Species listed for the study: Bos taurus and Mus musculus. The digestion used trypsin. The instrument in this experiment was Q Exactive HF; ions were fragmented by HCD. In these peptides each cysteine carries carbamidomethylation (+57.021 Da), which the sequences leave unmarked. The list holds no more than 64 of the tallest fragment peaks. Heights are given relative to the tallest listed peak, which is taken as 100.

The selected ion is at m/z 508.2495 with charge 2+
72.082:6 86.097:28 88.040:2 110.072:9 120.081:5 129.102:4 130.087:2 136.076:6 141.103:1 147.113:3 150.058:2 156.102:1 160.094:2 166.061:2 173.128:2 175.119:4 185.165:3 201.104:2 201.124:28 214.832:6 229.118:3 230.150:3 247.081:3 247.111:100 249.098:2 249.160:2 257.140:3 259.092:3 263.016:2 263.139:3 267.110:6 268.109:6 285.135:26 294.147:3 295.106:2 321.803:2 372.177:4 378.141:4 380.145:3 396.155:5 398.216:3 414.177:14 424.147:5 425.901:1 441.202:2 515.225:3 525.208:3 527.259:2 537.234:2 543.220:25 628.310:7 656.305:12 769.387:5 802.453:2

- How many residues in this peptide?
  8 amino acid residues.

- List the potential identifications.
  FHEEILPM - 0.99

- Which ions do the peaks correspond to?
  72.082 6 ?
86.097 28 immonium L/I
88.040 2 ?
110.072 9 immonium H
120.081 5 immonium F
129.102 4 ?
130.087 2 ?
136.076 6 ?
141.103 1 ?
147.113 3 ?
150.058 2 y1
156.102 1 ?
160.094 2 ?
166.061 2 ?
173.128 2 ?
175.119 4 ?
185.165 3 ?
201.104 2 ?
201.124 28 ?
214.832 6 ?
229.118 3 ?
230.150 3 ?
247.081 3 ?
247.111 100 y2
249.098 2 internal-HE-H2O
249.160 2 ?
257.140 3 a2
259.092 3 internal-EE
263.016 2 ?
263.139 3 ?
267.110 6 internal-HE
268.109 6 ?
285.135 26 b2
294.147 3 ?
295.106 2 ?
321.803 2 ?
372.177 4 internal-EEI
378.141 4 internal-HEE-H2O
380.145 3 ?
396.155 5 internal-HEE
398.216 3 ?
414.177 14 b3
424.147 5 ?
425.901 1 ?
441.202 2 ?
515.225 3 a4
525.208 3 b4-H2O
527.259 2 ?
537.234 2 ?
543.220 25 b4
628.310 7 a5
656.305 12 b5
769.387 5 b6
802.453 2 ?

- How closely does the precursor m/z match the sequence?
  Referenced to the computed m/z of 508.2495, the error is 0.0 ppm.